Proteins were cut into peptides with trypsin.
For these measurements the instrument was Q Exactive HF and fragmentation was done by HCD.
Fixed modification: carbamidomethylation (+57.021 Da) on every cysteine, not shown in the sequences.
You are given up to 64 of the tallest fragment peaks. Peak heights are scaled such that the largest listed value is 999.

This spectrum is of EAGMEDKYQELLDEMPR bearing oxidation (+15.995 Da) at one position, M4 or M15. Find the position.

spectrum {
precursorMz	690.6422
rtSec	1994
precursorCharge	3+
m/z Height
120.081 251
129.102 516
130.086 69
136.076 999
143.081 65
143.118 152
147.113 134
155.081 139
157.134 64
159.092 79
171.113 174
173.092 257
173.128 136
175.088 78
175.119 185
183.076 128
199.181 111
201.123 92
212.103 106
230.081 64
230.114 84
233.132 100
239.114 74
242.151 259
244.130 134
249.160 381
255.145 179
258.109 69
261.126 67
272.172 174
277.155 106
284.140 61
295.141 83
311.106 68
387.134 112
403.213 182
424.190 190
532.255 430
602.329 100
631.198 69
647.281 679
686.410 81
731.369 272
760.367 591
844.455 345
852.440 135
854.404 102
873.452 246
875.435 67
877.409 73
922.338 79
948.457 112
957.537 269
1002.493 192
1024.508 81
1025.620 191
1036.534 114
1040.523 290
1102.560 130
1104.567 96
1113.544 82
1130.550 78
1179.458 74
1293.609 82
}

The answer is M4, corresponding to EAGM(ox)EDKYQELLDEMPR. Take y4 at 532.255, y5 at 647.281 and y6 at 760.367: this evidence fits M4 and not M15.

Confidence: confident
Fragment matches: 175.119: y1; 272.172: y2; 403.213: y3; 532.255: y4; 647.281: y5; 760.367: y6; 873.452: y7; 1002.493: y8; 1130.550: y9; 1293.609: y10; 258.109: b3; 255.145: y2-NH3; 183.076: b2-H2O; 387.134: b4-H2O; 631.198: b6-H2O; 1179.458: b10-H2O; 173.092: a2; 230.114: a3; 244.130: int. DK; 136.076: immonium Y